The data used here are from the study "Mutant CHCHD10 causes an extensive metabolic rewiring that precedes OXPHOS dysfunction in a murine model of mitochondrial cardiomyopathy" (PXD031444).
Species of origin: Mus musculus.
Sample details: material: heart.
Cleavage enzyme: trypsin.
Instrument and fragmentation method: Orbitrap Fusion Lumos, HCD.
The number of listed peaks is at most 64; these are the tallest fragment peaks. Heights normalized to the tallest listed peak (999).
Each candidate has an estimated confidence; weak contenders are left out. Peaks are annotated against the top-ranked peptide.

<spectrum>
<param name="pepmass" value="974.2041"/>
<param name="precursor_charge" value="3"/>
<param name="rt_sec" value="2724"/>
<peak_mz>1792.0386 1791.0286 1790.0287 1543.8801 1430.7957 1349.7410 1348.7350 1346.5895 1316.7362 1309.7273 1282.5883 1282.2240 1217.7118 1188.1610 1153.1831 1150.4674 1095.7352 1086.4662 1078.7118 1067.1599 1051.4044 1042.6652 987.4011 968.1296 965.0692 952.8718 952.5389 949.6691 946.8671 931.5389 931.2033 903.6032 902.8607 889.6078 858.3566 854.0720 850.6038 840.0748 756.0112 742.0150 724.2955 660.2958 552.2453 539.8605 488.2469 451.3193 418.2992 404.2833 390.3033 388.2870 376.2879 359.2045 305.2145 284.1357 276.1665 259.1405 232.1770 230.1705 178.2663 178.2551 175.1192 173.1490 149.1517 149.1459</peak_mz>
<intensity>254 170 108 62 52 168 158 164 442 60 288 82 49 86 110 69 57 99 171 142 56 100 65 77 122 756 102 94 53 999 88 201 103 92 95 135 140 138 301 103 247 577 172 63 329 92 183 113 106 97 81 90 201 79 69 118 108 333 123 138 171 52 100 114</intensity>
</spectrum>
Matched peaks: 175.1192 y1 +R, 276.1665 y2 +T, 552.2453 y4 +EM[Oxidation], 724.2955 y6 +GD, 418.2992 b1 +[TMTpro]-I, 850.6038 b2 +K[TMTpro], 949.6691 b3 +V, 1078.7118 b4 +E, 539.8605 b4^2, 756.0112 b5^2 +K[TMTpro], 854.0720 b7^2 +PV, 903.6032 b8^2 +V, 968.1296 b9^2 +E, 259.1405 y2-NH3, 359.2045 y3-CH4SO, 488.2469 y4-CH4SO, 660.2958 y6-CH4SO, 1051.4044 y9-CH4SO, 1150.4674 y10-CH4SO, 1346.5895 y12-CH4SO, 390.3033 a1, 952.8718 p-CH4SO^3, 305.2145 cleaved tag
Matches:
1) [TMTpro]-IK[TMTpro]VEK[TMTpro]PVVEM[Oxidation]DGDEM[Oxidation]TR, probability 99%
Chemical formula: C107[13C]21H217N25[15N]6O40S2
Calculated mass: 2919.5867 Da
Mass error: +1.3 ppm
Matched intensity: 43%
Backbone bonds with an ion: 12 of 16
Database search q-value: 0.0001
Species: Mus musculus
Observed mass: 2919.590 Da
Order not fixed by the main ion series: P6-V7, M10-D11, G12-D13, E14-M15